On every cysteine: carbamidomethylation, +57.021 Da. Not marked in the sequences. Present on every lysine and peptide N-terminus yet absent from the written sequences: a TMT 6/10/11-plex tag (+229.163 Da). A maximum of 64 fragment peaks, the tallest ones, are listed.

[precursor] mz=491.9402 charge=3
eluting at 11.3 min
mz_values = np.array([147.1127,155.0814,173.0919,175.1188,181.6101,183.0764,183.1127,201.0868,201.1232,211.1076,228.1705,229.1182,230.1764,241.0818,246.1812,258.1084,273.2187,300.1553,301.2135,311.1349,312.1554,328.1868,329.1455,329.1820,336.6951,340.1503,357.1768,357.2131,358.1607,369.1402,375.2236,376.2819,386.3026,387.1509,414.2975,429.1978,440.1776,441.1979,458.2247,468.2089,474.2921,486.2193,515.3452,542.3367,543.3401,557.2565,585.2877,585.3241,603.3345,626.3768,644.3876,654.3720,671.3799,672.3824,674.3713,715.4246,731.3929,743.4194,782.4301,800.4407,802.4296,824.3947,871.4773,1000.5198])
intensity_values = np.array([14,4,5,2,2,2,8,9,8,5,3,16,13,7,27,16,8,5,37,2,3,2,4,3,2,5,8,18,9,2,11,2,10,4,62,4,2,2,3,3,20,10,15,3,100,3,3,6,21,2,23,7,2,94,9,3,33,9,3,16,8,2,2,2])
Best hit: ALEEANAELER
Confidence: toss-up, 60%
Other contenders: none of these (toss-up, 40%)
Peak labels:
175.1188 y1
301.2135 b1
414.2975 b2
543.3401 b3
672.3824 b4
743.4194 b5
654.3720 b4-H2O
273.2187 a1
386.3026 a2
515.3452 a3
644.3876 a4
715.4246 a5
173.0919 int(EA-CO)
183.0764 int(EA-H2O)
201.0868 int(EA)

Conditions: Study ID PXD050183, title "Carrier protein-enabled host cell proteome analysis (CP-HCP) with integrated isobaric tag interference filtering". Sample origin: Escherichia coli. Sample conditions: strain: DH5-alpha; material: cell lysate digest; medium: LB broth. Enzyme: trypsin. The measurements used Orbitrap Fusion as the mass spectrometer and HCD for fragmentation.